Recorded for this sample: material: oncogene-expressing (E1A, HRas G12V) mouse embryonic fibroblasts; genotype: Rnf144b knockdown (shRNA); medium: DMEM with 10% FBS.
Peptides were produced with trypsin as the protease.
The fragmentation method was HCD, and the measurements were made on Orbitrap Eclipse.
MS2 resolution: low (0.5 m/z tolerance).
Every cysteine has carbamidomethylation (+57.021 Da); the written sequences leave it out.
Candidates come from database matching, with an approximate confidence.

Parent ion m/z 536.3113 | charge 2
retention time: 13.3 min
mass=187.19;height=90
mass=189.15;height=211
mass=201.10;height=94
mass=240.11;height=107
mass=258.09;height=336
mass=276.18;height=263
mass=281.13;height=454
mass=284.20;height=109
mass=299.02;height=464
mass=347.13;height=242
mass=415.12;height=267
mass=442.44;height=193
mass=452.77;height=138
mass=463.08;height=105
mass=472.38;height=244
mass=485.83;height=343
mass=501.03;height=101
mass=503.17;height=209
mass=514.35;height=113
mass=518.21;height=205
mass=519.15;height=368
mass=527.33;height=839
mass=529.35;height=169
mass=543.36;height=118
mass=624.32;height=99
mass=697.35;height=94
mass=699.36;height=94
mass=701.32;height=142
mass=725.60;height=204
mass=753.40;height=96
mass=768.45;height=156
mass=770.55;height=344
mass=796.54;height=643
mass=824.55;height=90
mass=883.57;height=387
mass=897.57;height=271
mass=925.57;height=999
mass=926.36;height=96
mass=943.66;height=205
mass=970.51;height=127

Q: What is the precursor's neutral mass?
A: 1070.608 Da [(m/z − 1.00728) × 2].

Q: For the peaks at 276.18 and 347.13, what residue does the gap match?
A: That is a gap of 70.95, so it matches alanine (A) (residue mass 71.04).

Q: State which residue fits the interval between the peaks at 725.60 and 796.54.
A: Gap: 70.94 | Match: alanine (A) | Residue mass: 71.04

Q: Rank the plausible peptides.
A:
1. TSLARPVAEK	high

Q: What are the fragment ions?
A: 925.57 b9; 527.33 p-H2O^2+; 796.54 b8; 883.57 y8; 770.55 y7; 485.83 y9^2+; 897.57 a9; 276.18 y2; 347.13 y3; 189.15 b2; 725.60 b7; 442.44 y8^2+; 529.35 b5; 970.51 y9; 543.36 y5; 284.20 b3-H2O; 699.36 y6

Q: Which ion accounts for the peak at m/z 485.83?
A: At m/z 485.83 the ion is y9^2+, which denotes the last 9 residues (SLARPVAEK), charge 2+.

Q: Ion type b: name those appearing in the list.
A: b2, b5, b7, b8 and b9.